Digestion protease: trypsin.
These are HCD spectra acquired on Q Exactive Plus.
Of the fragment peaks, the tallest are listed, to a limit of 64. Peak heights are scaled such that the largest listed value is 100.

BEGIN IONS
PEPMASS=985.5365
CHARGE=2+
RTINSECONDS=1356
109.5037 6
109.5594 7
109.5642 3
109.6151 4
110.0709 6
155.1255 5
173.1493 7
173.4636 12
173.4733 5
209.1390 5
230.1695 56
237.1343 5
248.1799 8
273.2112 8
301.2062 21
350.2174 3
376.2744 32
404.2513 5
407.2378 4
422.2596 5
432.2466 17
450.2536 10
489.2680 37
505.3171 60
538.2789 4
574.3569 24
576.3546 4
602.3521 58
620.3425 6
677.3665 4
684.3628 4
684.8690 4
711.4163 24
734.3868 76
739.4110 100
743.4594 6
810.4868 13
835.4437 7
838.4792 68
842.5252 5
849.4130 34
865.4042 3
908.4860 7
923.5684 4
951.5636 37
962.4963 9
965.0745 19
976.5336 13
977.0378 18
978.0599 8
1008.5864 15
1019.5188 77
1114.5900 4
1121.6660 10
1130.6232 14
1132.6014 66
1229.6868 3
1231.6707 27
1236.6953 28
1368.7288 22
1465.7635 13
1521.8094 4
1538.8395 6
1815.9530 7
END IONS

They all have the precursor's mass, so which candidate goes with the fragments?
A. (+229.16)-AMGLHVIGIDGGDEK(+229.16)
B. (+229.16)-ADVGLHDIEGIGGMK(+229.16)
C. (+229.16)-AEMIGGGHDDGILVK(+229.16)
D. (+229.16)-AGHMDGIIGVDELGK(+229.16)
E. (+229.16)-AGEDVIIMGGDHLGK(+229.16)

It is A, (+229.16)-AMGLHVIGIDGGDEK(+229.16). For the b and y ions, the match counts are 25 for A, 3 for B, 4 for C, 3 for D and 3 for E.

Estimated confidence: near certain, 99%
Peak assignments: 376.2744: y(1) | 505.3171: y(2) | 620.3425: y(3) | 677.3665: y(4) | 734.3868: y(5) | 849.4130: y(6) | 962.4963: y(7) | 1019.5188: y(8) | 1132.6014: y(9) | 1231.6707: y(10) | 1368.7288: y(11) | 684.8690: y(11)^2 | 1538.8395: y(13) | 835.4437: y(14)^2 | 301.2062: b(1) | 432.2466: b(2) | 489.2680: b(3) | 602.3521: b(4) | 739.4110: b(5) | 838.4792: b(6) | 951.5636: b(7) | 1008.5864: b(8) | 1121.6660: b(9) | 1236.6953: b(10) | 1465.7635: b(13) | 1114.5900: y(9)-H2O | 1521.8094: y(13)-NH3 | 273.2112: a(1) | 404.2513: a(2) | 574.3569: a(4) | 711.4163: a(5) | 810.4868: a(6) | 923.5684: a(7) | 976.5336: parent-H2O^2 | 209.1390: int HV-CO | 237.1343: int HV | 350.2174: int LHV | 407.2378: int GLHV | 110.0709: immonium H | 230.1695: tag ion | 977.0378: parent-H2O^2 isotope